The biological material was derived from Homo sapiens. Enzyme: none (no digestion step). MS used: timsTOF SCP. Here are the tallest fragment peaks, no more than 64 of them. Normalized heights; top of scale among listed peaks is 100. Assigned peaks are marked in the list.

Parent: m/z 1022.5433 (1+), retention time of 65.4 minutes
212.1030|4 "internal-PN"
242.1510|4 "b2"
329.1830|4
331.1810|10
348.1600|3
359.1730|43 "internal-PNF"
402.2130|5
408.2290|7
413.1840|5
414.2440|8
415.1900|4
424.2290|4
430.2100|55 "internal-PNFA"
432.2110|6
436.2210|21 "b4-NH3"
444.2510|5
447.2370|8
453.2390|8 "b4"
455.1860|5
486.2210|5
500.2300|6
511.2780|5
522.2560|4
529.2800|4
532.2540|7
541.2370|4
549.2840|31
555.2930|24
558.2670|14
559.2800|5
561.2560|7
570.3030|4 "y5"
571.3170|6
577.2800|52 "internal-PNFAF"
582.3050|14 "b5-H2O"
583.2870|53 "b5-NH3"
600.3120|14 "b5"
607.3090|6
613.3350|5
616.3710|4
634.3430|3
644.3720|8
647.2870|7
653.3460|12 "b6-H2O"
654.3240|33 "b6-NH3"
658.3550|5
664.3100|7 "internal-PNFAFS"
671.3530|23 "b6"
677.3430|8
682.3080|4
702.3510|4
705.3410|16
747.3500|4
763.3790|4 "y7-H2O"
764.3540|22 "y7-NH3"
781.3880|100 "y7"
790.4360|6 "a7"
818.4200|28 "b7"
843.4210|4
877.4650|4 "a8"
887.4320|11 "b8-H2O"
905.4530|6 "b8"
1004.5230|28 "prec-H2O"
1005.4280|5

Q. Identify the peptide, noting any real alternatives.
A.
* QLPNFAFSV, probability 98%

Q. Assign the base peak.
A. The peak at m/z 781.3880 belongs to y7, i.e. the last 7 residues (PNFAFSV), charge 1+.

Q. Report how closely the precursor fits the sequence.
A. The computed m/z is 1022.5306; the error is therefore +12.5 ppm.

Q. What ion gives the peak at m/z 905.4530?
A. It is b8 at m/z 905.4530: the first 8 residues (QLPNFAFS), charge 1+.

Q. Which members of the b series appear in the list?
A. b2, b4, b5, b6, b7 and b8.